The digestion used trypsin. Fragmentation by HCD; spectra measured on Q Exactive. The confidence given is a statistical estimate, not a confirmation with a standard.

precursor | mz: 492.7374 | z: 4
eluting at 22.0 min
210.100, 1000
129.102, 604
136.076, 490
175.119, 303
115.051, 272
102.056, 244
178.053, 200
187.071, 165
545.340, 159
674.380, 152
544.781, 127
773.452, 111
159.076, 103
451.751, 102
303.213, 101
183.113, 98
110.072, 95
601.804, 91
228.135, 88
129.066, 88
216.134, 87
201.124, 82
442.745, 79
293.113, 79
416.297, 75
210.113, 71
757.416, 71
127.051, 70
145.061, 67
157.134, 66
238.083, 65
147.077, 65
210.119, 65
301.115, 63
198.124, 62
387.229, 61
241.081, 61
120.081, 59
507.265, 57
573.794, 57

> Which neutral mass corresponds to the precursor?
1966.920 Da, from (m/z − 1.00728) × 4.

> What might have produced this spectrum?
SKYESGGGGGGEEVEELKR - 0.99

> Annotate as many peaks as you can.
175.119 y1 +R, 303.213 y2 +K, 416.297 y3 +L, 545.340 y4 +E, 674.380 y5 +E, 773.452 y6 +V, 387.229 y6(2+), 451.751 y7(2+) +E, 544.781 y9(2+) +GE, 601.804 y11(2+) +GG, 216.134 b2 +SK, 442.745 y7-H2O(2+), 507.265 y8-H2O(2+), 198.124 b2-H2O, 301.115 internal GGGE, 102.056 imm. E, 136.076 imm. Y

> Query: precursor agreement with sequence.
By calculation the m/z is 492.7381, which means an error of -1.4 ppm.

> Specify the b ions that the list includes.
b2.

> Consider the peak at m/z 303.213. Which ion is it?
m/z 303.213 represents y2, namely the last 2 residues (KR), charge 1+.